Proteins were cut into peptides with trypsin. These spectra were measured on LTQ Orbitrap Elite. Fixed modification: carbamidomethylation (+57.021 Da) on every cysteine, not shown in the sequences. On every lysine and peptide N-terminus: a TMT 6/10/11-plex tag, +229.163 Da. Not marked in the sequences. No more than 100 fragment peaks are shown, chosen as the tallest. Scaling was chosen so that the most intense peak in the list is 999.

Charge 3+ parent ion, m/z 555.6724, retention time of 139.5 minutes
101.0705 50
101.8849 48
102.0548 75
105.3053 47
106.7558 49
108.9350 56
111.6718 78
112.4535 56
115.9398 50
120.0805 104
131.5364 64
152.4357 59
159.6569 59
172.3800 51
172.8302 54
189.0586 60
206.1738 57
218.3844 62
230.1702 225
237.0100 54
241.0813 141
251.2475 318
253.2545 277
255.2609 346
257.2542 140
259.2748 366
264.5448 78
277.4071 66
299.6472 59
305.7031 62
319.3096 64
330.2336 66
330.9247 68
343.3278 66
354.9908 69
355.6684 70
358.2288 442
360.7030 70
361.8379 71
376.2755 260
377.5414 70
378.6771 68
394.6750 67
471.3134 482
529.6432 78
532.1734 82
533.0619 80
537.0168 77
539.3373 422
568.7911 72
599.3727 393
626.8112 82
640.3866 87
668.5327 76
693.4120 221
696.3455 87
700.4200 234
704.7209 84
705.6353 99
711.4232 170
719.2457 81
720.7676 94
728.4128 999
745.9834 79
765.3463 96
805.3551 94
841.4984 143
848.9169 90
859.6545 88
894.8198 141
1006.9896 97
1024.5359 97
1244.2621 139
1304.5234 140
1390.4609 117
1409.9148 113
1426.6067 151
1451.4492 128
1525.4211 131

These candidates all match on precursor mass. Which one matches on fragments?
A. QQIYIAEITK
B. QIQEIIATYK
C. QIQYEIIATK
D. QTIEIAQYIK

Answer: B
Looking at matched b and y ions, we get 3 for A, 9 for B, 4 for C and 2 for D.

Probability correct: 0.99
Assigned peaks:
- imm Q, 101.07
- imm E, 102.05
- tag ion, 230.17
- a1+, 330.23
- b1+, 358.23
- y1+, 376.28
- b2+, 471.31
- y2+, 539.34
- b3+, 599.37
- y3+, 640.39
- y4-H2O+, 693.41
- a4+, 700.42
- y4+, 711.42
- b4+, 728.41
- b5+, 841.50